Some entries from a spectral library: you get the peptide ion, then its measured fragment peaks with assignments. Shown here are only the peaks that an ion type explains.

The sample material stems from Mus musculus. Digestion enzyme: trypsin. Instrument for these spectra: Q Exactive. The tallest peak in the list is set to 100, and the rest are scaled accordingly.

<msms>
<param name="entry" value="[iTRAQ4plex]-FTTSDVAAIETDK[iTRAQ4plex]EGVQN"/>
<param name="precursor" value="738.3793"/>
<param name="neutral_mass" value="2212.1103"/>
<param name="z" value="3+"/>
<MZ>101.07 133.06 145.11 243.11 243.13 244.09 261.12 292.18 393.23 402.25 459.27 476.26 489.28 494.27 558.34 563.29 581.30 618.32 678.32 696.33 767.41 795.40 801.42 818.45 866.44 933.47 937.47 1017.49 1034.52 1146.55 1163.57</MZ>
<ab>5 13 17 26 4 14 10 10 6 7 4 4 4 5 4 5 4 6 7 100 5 52 7 8 41 5 22 6 6 4 5</ab>
<assignment>"imm(Q)" "y1" "tag ion" "y2-H2O" "IE internal" "y2-NH3" "y2" "b1" "b2" "K[iTRAQ4plex]E internal" "K[iTRAQ4plex]EG internal" "b3-H2O" "TDK[iTRAQ4plex] internal" "b3" "K[iTRAQ4plex]EGV internal" "b4-H2O" "b4" "ETDK[iTRAQ4plex] internal" "b5-H2O" "b5" "a6" "b6" "y6-NH3" "y6" "b7" "y7" "b8" "y8-NH3" "y8" "y9-NH3" "y9"</assignment>
</msms>
Confidence: secure, 99%

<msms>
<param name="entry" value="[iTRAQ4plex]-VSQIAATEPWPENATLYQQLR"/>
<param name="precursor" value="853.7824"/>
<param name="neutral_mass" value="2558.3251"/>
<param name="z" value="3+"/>
<MZ>136.08 145.11 159.09 175.12 199.11 227.10 244.18 256.14 284.14 341.14 399.23 412.18 416.26 431.27 441.26 459.27 544.36 572.35 643.39 707.38 714.43 797.46 820.47 921.52 926.51 944.52 992.55 1106.59 1235.64 1332.69</MZ>
<ab>22 18 28 32 23 27 9 41 30 19 11 14 10 14 14 100 17 90 70 37 45 31 24 35 23 15 24 34 18 84</ab>
<assignment>"imm(Y)" "tag ion" "imm(W)" "y1" "EP-CO internal" "EP internal" "b1" "PW-CO internal" "PW internal" "PEN internal" "y3-NH3" "PENA internal" "y3" "a3" "b3-H2O" "b3" "a4" "b4" "b5" "y5" "b6" "b7-H2O" "y6" "y7" "b8-H2O" "b8" "y8" "y9" "y10" "y11"</assignment>
</msms>
Confidence: secure, 99%

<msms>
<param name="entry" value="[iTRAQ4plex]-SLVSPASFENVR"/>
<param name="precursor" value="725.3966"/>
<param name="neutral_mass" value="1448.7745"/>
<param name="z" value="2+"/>
<MZ>120.08 141.10 145.11 158.09 169.10 175.12 204.15 232.14 238.12 256.13 317.23 327.22 345.23 371.20 388.23 416.30 444.29 513.32 531.33 532.24 664.34 751.38 822.41 902.44 919.46 988.48 989.47 1006.49 1105.56 1218.65 1275.67</MZ>
<ab>15 6 47 10 18 48 11 38 6 8 20 7 64 8 18 25 31 23 10 10 7 10 12 9 100 9 6 93 45 26 6</ab>
<assignment>"imm(F)" "PA-CO internal" "tag ion" "y1-NH3" "PA internal" "y1" "a1" "b1" "SPA-H2O internal" "SPA internal" "a2" "b2-H2O" "b2" "y3-NH3" "y3" "a3" "b3" "b4-H2O" "b4" "PASFE internal" "y5" "y6" "y7" "y8-NH3" "y8" "y9-H2O" "y9-NH3" "y9" "y10" "y11" "b11"</assignment>
</msms>
Confidence: secure, 99%

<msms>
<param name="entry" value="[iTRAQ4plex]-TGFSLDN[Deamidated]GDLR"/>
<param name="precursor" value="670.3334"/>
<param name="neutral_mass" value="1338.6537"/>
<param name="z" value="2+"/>
<MZ>120.08 145.11 158.09 173.13 175.12 201.12 218.16 246.16 271.18 288.08 288.20 298.14 303.18 316.15 422.25 443.22 450.25 460.25 519.27 537.28 557.27 558.25 575.28 622.37 632.35 650.37 690.30 765.39 803.39 880.42 890.42 1037.50 1052.46 1094.51</MZ>
<ab>4 10 5 2 23 2 10 7 6 3 100 2 3 4 13 2 9 24 8 9 4 4 20 2 4 2 4 13 3 5 6 2 7 8</ab>
<assignment>"imm(F)" "tag ion" "y1-NH3" "SL-CO internal" "y1" "SL internal" "a1" "b1" "y2-NH3" "DN[Deamidated]G internal" "y2" "SLD-H2O internal" "b2" "SLD internal" "a3" "y4-NH3" "b3" "y4" "b4-H2O" "b4" "y5-H2O" "y5-NH3" "y5" "a5" "b5-H2O" "b5" "y6" "b6" "y7" "b7" "y8" "y9" "b9" "y10"</assignment>
</msms>
Confidence: secure, 99%

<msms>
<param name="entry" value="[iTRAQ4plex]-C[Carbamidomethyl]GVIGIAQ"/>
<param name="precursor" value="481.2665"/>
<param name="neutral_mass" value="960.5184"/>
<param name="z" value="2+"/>
<MZ>130.05 145.11 147.08 201.09 218.11 305.14 362.16 433.23 461.23 546.32 574.31 631.34 716.43 744.42</MZ>
<ab>52 25 70 19 35 11 25 68 84 9 30 100 10 11</ab>
<assignment>"y1-NH3" "tag ion" "y1" "y2-NH3" "y2" "b1" "b2" "a3" "b3" "a4" "b4" "b5" "a6" "b6"</assignment>
</msms>
Confidence: secure, 99%

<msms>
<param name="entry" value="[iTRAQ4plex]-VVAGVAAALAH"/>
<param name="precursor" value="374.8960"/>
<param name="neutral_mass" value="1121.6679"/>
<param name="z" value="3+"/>
<MZ>110.07 145.11 156.08 209.10 214.12 216.18 227.11 244.18 256.17 340.20 343.25 411.23 414.28 471.30 570.37</MZ>
<ab>35 99 100 10 12 16 47 45 8 17 22 15 27 79 15</ab>
<assignment>"imm(H)" "tag ion" "y1" "y2-H2O" "AAA internal" "a1" "y2" "b1" "AAL internal" "y3" "b2" "y4" "b3" "b4" "b5"</assignment>
</msms>
Confidence: secure, 99%